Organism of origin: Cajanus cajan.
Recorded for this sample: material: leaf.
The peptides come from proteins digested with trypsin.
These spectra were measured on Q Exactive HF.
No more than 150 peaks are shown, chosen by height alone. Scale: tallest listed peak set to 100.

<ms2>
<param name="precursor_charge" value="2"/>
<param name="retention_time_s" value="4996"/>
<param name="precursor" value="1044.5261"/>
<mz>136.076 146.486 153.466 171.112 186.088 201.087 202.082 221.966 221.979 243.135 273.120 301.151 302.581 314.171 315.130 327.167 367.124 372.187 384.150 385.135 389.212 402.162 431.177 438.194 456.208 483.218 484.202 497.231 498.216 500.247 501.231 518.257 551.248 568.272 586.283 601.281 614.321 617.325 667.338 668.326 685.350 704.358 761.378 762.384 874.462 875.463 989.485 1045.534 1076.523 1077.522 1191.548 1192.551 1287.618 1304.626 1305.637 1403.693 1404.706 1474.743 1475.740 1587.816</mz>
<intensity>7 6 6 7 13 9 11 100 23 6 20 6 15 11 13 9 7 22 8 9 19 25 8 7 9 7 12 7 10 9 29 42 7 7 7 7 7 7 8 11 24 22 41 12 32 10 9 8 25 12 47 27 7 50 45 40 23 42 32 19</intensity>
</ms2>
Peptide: none found
Measured neutral mass: 2087.038 Da